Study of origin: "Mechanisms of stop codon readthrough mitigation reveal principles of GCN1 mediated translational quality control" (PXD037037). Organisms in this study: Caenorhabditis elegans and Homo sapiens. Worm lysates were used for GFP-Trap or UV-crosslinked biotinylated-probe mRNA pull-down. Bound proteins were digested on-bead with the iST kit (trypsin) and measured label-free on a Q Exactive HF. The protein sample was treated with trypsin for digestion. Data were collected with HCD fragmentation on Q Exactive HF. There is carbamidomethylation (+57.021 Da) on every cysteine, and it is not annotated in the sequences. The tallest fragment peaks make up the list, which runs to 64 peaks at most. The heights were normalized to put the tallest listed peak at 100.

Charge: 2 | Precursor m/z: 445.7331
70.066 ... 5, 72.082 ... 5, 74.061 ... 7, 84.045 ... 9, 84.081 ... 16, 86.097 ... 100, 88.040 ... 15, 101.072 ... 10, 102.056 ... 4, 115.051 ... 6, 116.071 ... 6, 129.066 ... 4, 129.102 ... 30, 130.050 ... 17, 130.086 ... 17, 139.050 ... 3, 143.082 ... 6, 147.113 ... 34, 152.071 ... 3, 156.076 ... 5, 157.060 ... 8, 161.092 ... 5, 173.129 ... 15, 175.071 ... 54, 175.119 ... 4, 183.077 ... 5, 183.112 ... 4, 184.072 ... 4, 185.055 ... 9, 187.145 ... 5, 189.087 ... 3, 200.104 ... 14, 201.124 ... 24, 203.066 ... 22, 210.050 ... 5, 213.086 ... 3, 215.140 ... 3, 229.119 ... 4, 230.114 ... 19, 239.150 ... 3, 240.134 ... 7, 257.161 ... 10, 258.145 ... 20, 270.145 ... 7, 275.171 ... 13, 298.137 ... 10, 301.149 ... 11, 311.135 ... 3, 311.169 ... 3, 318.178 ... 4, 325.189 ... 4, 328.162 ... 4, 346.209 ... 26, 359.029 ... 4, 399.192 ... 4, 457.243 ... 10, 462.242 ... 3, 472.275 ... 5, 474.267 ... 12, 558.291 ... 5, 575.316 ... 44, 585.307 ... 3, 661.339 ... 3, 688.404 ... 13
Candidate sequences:
  DSLTQAQK - 0.99
Protein's organism: Caenorhabditis elegans
Identified fragments: 147.11: y1, 275.17: y2, 346.21: y3, 474.27: y4, 575.32: y5, 688.40: y6, 203.07: b2, 129.10: y1-18, 130.09: y1-17, 257.16: y2-18, 258.15: y2-17, 457.24: y4-17, 558.29: y5-17, 185.06: b2-18, 298.14: b3-18, 399.19: b4-18, 88.04: a1, 175.07: a2, 173.13: int SL-28, 183.11: int SL-18, 187.15: int LT-28, 200.10: int QA, 201.12: int SL, 215.14: int LT, 230.11: int TQ, 301.15: int TQA, 328.16: int QAQ, 74.06: imm T, 84.05: imm Q-17, 84.08: imm K-17, 86.10: imm L/I, 101.07: imm Q